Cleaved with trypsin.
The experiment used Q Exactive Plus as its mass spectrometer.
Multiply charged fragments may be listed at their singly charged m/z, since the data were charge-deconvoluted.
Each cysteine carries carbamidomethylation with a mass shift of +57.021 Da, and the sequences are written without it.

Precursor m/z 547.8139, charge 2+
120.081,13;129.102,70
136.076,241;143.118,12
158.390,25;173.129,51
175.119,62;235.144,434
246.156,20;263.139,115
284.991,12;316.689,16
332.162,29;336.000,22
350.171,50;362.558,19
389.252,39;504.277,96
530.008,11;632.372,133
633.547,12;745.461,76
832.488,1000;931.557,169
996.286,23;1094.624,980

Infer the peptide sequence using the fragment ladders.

In neutral form, the 2+ precursor at m/z 547.8139 has a mass of 1093.613 Da.

We read the y series from the C-terminus, starting from water plus a proton (19.018):
y1 175.119: +156.101 = R
y3 389.252: +214.133 = a mass that would fit L/I + T
y4 504.277: +115.025 = D
y5 632.372: +128.095 = K
y6 745.461: +113.089 = L/I
y7 832.488: +87.027 = S
y8 931.557: +99.069 = V
End of the y ladder to MH+: 163.06 = Y

Beginning at a proton (1.007), read the b ions from the N-terminus:
b2 263.139: +262.132 = a mass that would fit V + Y
b3 350.171: +87.032 = S

Reading, N- to C-terminus: YVSLKD[gap 214.133]R (unresolved stretches are given as masses). L stands for leucine or isoleucine, which have the same mass.

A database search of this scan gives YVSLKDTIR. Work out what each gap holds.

Gap 214.133 -> TI (214.132)
Its calculated mass is 1093.613 Da, and the precursor gives 1093.613.

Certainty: confident
Fragment assignments:
y(7)	832.49
parent	1094.62
a(2)	235.14
imm(Y)	136.08
y(8)	931.56
y(5)	632.37
b(2)	263.14
y(4)	504.28
y(6)	745.46
y(1)	175.12
b(3)	350.17
y(3)	389.25
b(3)-H2O	332.16
y(5)(2+)	316.69